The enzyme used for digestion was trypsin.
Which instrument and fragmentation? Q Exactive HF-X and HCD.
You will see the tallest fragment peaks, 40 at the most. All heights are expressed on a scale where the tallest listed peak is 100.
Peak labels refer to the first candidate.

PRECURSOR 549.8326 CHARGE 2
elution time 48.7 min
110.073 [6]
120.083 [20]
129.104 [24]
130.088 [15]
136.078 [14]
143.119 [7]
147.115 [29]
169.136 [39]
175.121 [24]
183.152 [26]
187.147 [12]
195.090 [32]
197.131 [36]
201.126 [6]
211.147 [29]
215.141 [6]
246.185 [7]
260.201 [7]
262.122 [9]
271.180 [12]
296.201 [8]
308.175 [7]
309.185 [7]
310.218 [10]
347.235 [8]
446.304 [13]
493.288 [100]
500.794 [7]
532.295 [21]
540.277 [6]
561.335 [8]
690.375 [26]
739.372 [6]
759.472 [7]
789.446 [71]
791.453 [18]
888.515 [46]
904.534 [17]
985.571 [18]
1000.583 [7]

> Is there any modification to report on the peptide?
None.

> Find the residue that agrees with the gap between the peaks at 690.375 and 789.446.
For a gap of 99.071, the match is valine (V), with residue mass 99.068.

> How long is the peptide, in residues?
Number of residues: 10.

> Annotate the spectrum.
147.115 is y1 +K, 260.201 is y2 +L, 347.235 is y3 +S, 446.304 is y4 +V, 561.335 is y5 +D, 690.375 is y6 +E, 789.446 is y7 +V, 888.515 is y8 +V, 985.571 is y9 +P, 493.288 is y9(2+), 211.147 is b2 +LP, 310.218 is b3 +V, 129.104 is y1-H2O, 130.088 is y1-NH3, 183.152 is a2, 169.136 is int(PV-CO), 197.131 is int(PV), 201.126 is int(SL), 296.201 is int(PVV), 540.277 is int(PVVED)

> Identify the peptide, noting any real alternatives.
LPVVEDVSLK - 0.99

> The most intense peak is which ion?
Ion y9(2+) is the peak at m/z 493.288: the last 9 residues (PVVEDVSLK), charge 2+.

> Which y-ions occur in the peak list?
y1, y2, y3, y4, y5, y6, y7, y8 and y9.

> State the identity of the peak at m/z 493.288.
The peak at m/z 493.288 belongs to y9(2+), i.e. the last 9 residues (PVVEDVSLK), charge 2+.